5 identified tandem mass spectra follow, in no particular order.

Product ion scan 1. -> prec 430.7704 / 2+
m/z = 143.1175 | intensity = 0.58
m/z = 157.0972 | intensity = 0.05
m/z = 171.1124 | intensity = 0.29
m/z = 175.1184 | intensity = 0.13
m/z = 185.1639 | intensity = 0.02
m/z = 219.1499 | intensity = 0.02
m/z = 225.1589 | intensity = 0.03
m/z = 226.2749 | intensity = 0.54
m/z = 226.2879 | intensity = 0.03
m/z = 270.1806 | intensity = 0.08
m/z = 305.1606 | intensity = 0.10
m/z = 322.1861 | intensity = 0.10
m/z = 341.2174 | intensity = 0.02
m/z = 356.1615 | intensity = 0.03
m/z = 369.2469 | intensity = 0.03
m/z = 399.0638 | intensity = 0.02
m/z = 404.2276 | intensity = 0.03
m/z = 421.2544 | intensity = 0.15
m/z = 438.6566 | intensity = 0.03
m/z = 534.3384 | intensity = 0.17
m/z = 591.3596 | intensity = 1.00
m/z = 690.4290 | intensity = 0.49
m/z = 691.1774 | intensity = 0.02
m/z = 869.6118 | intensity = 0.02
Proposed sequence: GLVGLVFR
Posterior probability: 99%
Other candidates: -
Labelled peaks:
m/z = 143.1175 | intensity = 0.58 | assignment = a2
m/z = 157.0972 | intensity = 0.05 | assignment = VG internal
m/z = 171.1124 | intensity = 0.29 | assignment = b2
m/z = 175.1184 | intensity = 0.13 | assignment = y1
m/z = 185.1639 | intensity = 0.02 | assignment = n/a
m/z = 219.1499 | intensity = 0.02 | assignment = n/a
m/z = 225.1589 | intensity = 0.03 | assignment = n/a
m/z = 226.2749 | intensity = 0.54 | assignment = n/a
m/z = 226.2879 | intensity = 0.03 | assignment = n/a
m/z = 270.1806 | intensity = 0.08 | assignment = b3
m/z = 305.1606 | intensity = 0.10 | assignment = y2-NH3
m/z = 322.1861 | intensity = 0.10 | assignment = y2
m/z = 341.2174 | intensity = 0.02 | assignment = n/a
m/z = 356.1615 | intensity = 0.03 | assignment = n/a
m/z = 369.2469 | intensity = 0.03 | assignment = VGLV internal
m/z = 399.0638 | intensity = 0.02 | assignment = n/a
m/z = 404.2276 | intensity = 0.03 | assignment = y3-NH3
m/z = 421.2544 | intensity = 0.15 | assignment = y3
m/z = 438.6566 | intensity = 0.03 | assignment = n/a
m/z = 534.3384 | intensity = 0.17 | assignment = y4
m/z = 591.3596 | intensity = 1.00 | assignment = y5
m/z = 690.4290 | intensity = 0.49 | assignment = y6
m/z = 691.1774 | intensity = 0.02 | assignment = n/a
m/z = 869.6118 | intensity = 0.02 | assignment = n/a

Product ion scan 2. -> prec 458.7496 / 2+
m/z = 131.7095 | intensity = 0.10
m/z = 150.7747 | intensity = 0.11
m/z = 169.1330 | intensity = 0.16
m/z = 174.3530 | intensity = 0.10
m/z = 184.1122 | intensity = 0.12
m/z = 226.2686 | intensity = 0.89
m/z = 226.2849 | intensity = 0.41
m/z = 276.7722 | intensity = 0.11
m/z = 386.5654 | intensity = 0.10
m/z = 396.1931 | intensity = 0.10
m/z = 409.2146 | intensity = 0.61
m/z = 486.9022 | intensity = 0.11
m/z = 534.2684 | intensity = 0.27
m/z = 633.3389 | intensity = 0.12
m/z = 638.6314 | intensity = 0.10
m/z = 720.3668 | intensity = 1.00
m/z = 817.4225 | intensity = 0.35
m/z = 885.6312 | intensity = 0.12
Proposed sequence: VPSVEMVR
Posterior probability: 99%
Other candidates: -
Labelled peaks:
m/z = 131.7095 | intensity = 0.10 | assignment = n/a
m/z = 150.7747 | intensity = 0.11 | assignment = n/a
m/z = 169.1330 | intensity = 0.16 | assignment = a2
m/z = 174.3530 | intensity = 0.10 | assignment = n/a
m/z = 184.1122 | intensity = 0.12 | assignment = n/a
m/z = 226.2686 | intensity = 0.89 | assignment = n/a
m/z = 226.2849 | intensity = 0.41 | assignment = n/a
m/z = 276.7722 | intensity = 0.11 | assignment = n/a
m/z = 386.5654 | intensity = 0.10 | assignment = n/a
m/z = 396.1931 | intensity = 0.10 | assignment = n/a
m/z = 409.2146 | intensity = 0.61 | assignment = y7 2+
m/z = 486.9022 | intensity = 0.11 | assignment = n/a
m/z = 534.2684 | intensity = 0.27 | assignment = y4
m/z = 633.3389 | intensity = 0.12 | assignment = y5
m/z = 638.6314 | intensity = 0.10 | assignment = n/a
m/z = 720.3668 | intensity = 1.00 | assignment = y6
m/z = 817.4225 | intensity = 0.35 | assignment = y7
m/z = 885.6312 | intensity = 0.12 | assignment = n/a

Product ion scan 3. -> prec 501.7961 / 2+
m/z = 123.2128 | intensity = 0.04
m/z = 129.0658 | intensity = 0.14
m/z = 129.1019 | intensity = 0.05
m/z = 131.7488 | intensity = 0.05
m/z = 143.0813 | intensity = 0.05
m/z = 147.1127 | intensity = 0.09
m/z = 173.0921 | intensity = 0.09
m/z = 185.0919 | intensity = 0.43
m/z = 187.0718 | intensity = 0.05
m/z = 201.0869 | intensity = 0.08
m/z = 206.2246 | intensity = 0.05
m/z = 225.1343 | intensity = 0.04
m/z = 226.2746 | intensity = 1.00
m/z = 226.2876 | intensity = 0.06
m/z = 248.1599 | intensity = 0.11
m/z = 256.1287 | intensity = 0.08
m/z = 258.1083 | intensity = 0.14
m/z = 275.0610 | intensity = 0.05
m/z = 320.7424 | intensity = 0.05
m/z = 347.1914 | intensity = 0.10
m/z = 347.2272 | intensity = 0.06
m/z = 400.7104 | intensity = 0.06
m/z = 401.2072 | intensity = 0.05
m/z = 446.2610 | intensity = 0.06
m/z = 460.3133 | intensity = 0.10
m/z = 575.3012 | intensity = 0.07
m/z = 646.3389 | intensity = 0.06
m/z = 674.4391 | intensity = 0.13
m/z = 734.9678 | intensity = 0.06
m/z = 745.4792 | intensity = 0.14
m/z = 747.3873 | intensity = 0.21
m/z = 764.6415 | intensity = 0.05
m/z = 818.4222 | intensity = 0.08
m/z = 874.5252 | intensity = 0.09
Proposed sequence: GAEATILVTK
Posterior probability: 99%
Other candidates: -
Labelled peaks:
m/z = 123.2128 | intensity = 0.04 | assignment = n/a
m/z = 129.0658 | intensity = 0.14 | assignment = b2
m/z = 129.1019 | intensity = 0.05 | assignment = y1-H2O
m/z = 131.7488 | intensity = 0.05 | assignment = n/a
m/z = 143.0813 | intensity = 0.05 | assignment = n/a
m/z = 147.1127 | intensity = 0.09 | assignment = y1
m/z = 173.0921 | intensity = 0.09 | assignment = n/a
m/z = 185.0919 | intensity = 0.43 | assignment = n/a
m/z = 187.0718 | intensity = 0.05 | assignment = n/a
m/z = 201.0869 | intensity = 0.08 | assignment = n/a
m/z = 206.2246 | intensity = 0.05 | assignment = n/a
m/z = 225.1343 | intensity = 0.04 | assignment = n/a
m/z = 226.2746 | intensity = 1.00 | assignment = n/a
m/z = 226.2876 | intensity = 0.06 | assignment = n/a
m/z = 248.1599 | intensity = 0.11 | assignment = y2
m/z = 256.1287 | intensity = 0.08 | assignment = n/a
m/z = 258.1083 | intensity = 0.14 | assignment = b3
m/z = 275.0610 | intensity = 0.05 | assignment = n/a
m/z = 320.7424 | intensity = 0.05 | assignment = n/a
m/z = 347.1914 | intensity = 0.10 | assignment = n/a
m/z = 347.2272 | intensity = 0.06 | assignment = y3
m/z = 400.7104 | intensity = 0.06 | assignment = n/a
m/z = 401.2072 | intensity = 0.05 | assignment = n/a
m/z = 446.2610 | intensity = 0.06 | assignment = n/a
m/z = 460.3133 | intensity = 0.10 | assignment = y4
m/z = 575.3012 | intensity = 0.07 | assignment = n/a
m/z = 646.3389 | intensity = 0.06 | assignment = n/a
m/z = 674.4391 | intensity = 0.13 | assignment = y6
m/z = 734.9678 | intensity = 0.06 | assignment = n/a
m/z = 745.4792 | intensity = 0.14 | assignment = y7
m/z = 747.3873 | intensity = 0.21 | assignment = n/a
m/z = 764.6415 | intensity = 0.05 | assignment = n/a
m/z = 818.4222 | intensity = 0.08 | assignment = n/a
m/z = 874.5252 | intensity = 0.09 | assignment = y8

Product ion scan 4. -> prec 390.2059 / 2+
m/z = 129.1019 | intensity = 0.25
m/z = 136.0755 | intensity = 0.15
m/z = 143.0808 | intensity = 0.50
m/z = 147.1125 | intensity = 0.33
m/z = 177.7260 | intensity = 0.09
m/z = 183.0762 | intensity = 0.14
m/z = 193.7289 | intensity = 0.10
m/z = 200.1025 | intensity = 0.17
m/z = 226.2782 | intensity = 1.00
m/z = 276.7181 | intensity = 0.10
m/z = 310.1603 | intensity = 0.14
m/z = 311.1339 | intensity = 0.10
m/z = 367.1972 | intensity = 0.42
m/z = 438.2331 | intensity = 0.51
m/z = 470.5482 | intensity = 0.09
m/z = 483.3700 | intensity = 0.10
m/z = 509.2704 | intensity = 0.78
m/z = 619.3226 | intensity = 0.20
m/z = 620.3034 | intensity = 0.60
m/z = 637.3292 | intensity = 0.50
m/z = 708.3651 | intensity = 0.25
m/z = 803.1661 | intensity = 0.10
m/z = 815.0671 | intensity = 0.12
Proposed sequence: AAQAAGYK
Posterior probability: 99%
Other candidates: -
Labelled peaks:
m/z = 129.1019 | intensity = 0.25 | assignment = y1-H2O
m/z = 136.0755 | intensity = 0.15 | assignment = imm Y
m/z = 143.0808 | intensity = 0.50 | assignment = b2
m/z = 147.1125 | intensity = 0.33 | assignment = y1
m/z = 177.7260 | intensity = 0.09 | assignment = n/a
m/z = 183.0762 | intensity = 0.14 | assignment = n/a
m/z = 193.7289 | intensity = 0.10 | assignment = n/a
m/z = 200.1025 | intensity = 0.17 | assignment = AQ internal
m/z = 226.2782 | intensity = 1.00 | assignment = n/a
m/z = 276.7181 | intensity = 0.10 | assignment = n/a
m/z = 310.1603 | intensity = 0.14 | assignment = n/a
m/z = 311.1339 | intensity = 0.10 | assignment = n/a
m/z = 367.1972 | intensity = 0.42 | assignment = y3
m/z = 438.2331 | intensity = 0.51 | assignment = y4
m/z = 470.5482 | intensity = 0.09 | assignment = n/a
m/z = 483.3700 | intensity = 0.10 | assignment = n/a
m/z = 509.2704 | intensity = 0.78 | assignment = y5
m/z = 619.3226 | intensity = 0.20 | assignment = n/a
m/z = 620.3034 | intensity = 0.60 | assignment = y6-NH3
m/z = 637.3292 | intensity = 0.50 | assignment = y6
m/z = 708.3651 | intensity = 0.25 | assignment = y7
m/z = 803.1661 | intensity = 0.10 | assignment = n/a
m/z = 815.0671 | intensity = 0.12 | assignment = n/a

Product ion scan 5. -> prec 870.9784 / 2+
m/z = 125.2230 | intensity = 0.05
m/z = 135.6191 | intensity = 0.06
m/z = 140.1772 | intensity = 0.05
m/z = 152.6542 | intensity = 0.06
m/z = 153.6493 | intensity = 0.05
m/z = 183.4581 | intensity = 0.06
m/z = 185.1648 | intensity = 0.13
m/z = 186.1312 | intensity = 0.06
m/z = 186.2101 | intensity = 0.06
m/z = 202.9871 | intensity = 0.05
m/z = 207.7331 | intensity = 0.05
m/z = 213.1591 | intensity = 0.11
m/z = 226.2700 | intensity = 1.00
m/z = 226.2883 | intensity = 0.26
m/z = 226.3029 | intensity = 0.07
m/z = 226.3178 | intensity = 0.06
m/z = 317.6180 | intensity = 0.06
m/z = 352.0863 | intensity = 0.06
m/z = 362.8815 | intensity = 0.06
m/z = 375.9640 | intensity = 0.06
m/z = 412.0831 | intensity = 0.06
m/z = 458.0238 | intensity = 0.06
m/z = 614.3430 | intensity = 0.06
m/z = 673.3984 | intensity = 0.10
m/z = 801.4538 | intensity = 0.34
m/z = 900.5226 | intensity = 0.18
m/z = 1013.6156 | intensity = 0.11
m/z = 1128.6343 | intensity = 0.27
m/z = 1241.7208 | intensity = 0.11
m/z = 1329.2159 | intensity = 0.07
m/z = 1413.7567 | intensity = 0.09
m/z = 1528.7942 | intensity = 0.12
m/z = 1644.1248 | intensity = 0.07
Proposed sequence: LVDGDIDLVQSNAILR
Posterior probability: 99%
Other candidates: -
Labelled peaks:
m/z = 125.2230 | intensity = 0.05 | assignment = n/a
m/z = 135.6191 | intensity = 0.06 | assignment = n/a
m/z = 140.1772 | intensity = 0.05 | assignment = n/a
m/z = 152.6542 | intensity = 0.06 | assignment = n/a
m/z = 153.6493 | intensity = 0.05 | assignment = n/a
m/z = 183.4581 | intensity = 0.06 | assignment = n/a
m/z = 185.1648 | intensity = 0.13 | assignment = a2
m/z = 186.1312 | intensity = 0.06 | assignment = n/a
m/z = 186.2101 | intensity = 0.06 | assignment = n/a
m/z = 202.9871 | intensity = 0.05 | assignment = n/a
m/z = 207.7331 | intensity = 0.05 | assignment = n/a
m/z = 213.1591 | intensity = 0.11 | assignment = b2
m/z = 226.2700 | intensity = 1.00 | assignment = n/a
m/z = 226.2883 | intensity = 0.26 | assignment = n/a
m/z = 226.3029 | intensity = 0.07 | assignment = n/a
m/z = 226.3178 | intensity = 0.06 | assignment = n/a
m/z = 317.6180 | intensity = 0.06 | assignment = n/a
m/z = 352.0863 | intensity = 0.06 | assignment = n/a
m/z = 362.8815 | intensity = 0.06 | assignment = n/a
m/z = 375.9640 | intensity = 0.06 | assignment = n/a
m/z = 412.0831 | intensity = 0.06 | assignment = n/a
m/z = 458.0238 | intensity = 0.06 | assignment = n/a
m/z = 614.3430 | intensity = 0.06 | assignment = n/a
m/z = 673.3984 | intensity = 0.10 | assignment = y6
m/z = 801.4538 | intensity = 0.34 | assignment = y7
m/z = 900.5226 | intensity = 0.18 | assignment = y8
m/z = 1013.6156 | intensity = 0.11 | assignment = y9
m/z = 1128.6343 | intensity = 0.27 | assignment = y10
m/z = 1241.7208 | intensity = 0.11 | assignment = y11
m/z = 1329.2159 | intensity = 0.07 | assignment = n/a
m/z = 1413.7567 | intensity = 0.09 | assignment = y13
m/z = 1528.7942 | intensity = 0.12 | assignment = y14
m/z = 1644.1248 | intensity = 0.07 | assignment = n/a

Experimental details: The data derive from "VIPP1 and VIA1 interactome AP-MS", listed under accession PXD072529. The study covers Synechocystis sp. PCC 6803 and Chlamydomonas reinhardtii. Digitonin lysis, anti-VIPP1 (Protein A Dynabeads) or anti-FLAG M2 immunoprecipitation, SDS-PAGE, in-gel reduction, alkylation and trypsin digestion; nano-LC C18 with Orbitrap Exploris 480 FAIMS DDA or Orbitrap Astral DIA. Sample conditions: extract: co-immunoprecipitation eluate, in-gel trypsin digest. Enzyme used for proteolysis: trypsin. The experiment used HCD for fragmentation.